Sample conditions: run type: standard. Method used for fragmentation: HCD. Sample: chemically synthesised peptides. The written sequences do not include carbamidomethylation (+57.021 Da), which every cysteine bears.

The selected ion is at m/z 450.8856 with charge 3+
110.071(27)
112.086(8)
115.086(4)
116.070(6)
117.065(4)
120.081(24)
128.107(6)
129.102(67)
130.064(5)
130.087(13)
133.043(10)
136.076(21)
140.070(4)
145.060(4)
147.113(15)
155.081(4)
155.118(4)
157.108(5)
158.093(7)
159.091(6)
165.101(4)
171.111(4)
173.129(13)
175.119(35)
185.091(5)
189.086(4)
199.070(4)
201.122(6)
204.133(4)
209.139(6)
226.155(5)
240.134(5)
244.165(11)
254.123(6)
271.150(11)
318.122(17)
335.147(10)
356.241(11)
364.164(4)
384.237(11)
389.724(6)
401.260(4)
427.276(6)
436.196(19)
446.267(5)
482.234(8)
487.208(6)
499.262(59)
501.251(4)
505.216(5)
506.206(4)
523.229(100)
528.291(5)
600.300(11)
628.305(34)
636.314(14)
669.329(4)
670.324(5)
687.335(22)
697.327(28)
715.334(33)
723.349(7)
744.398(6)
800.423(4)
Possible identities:
1. RNLDESISTCR (confident, 99%)
Formula: C52H91N19O21S; Precursor error: -0.6 ppm; Bond coverage: 9 of 10; Measured neutral mass: 1349.635 Da; Stretches of unproven order: R1-N2
Explained peaks: 175.119 -> y1, 335.147 -> y2, 436.196 -> y3, 523.229 -> y4, 636.314 -> y5, 723.349 -> y6, 271.150 -> b2, 384.237 -> b3, 499.262 -> b4, 628.305 -> b5, 715.334 -> b6, 157.108 -> y1-H2O, 158.093 -> y1-NH3, 318.122 -> y2-NH3, 505.216 -> y4-H2O, 506.206 -> y4-NH3, 254.123 -> b2-NH3, 482.234 -> b4-NH3, 697.327 -> b6-H2O, 356.241 -> a3, 173.129 -> int(SI-CO), 189.086 -> int(ST), 201.122 -> int(SI), 112.086 -> imm. R-NH3, 133.043 -> imm. C(cam)